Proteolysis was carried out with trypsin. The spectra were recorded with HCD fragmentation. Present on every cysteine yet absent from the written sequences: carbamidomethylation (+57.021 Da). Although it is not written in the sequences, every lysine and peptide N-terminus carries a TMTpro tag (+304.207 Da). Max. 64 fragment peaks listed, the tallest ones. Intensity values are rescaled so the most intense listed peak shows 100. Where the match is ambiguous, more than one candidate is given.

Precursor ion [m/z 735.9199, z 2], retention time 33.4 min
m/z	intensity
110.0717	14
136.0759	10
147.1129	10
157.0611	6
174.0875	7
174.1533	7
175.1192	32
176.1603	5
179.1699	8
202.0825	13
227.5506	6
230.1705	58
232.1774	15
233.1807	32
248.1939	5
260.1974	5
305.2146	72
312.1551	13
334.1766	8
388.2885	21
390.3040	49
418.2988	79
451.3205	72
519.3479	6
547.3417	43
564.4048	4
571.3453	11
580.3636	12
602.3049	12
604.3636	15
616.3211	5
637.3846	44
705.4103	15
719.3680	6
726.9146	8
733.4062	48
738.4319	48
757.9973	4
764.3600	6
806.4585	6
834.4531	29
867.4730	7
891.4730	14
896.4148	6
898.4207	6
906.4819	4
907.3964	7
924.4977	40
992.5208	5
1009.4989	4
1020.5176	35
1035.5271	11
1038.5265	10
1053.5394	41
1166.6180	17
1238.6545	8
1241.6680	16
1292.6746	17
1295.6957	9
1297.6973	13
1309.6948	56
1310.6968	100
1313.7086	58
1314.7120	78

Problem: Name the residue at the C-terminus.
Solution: The residue is lysine (K).

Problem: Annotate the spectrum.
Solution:
mz,ion
451.3205,y1 +K
580.3636,y2 +E
637.3846,y3 +G
738.4319,y4 +T
867.4730,y5 +E
924.4977,y6 +G
1053.5394,y7 +E
418.2988,b1 +I
547.3417,b2 +E
604.3636,b3 +G
733.4062,b4 +E
834.4531,b5 +T
891.4730,b6 +G
1020.5176,b7 +E
906.4819,y6-H2O
1035.5271,y7-H2O
390.3040,a1
519.3479,a2
705.4103,a4
806.4585,a5
992.5208,a7
726.9146,precursor-H2O^2
305.2146,cleaved tag

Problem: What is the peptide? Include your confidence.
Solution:
- IEGETGEK, probability 99%

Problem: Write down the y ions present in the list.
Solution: y1, y2, y3, y4, y5, y6 and y7.

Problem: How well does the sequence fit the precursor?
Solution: Calculation gives m/z 735.9184, hence an error of +2.0 ppm.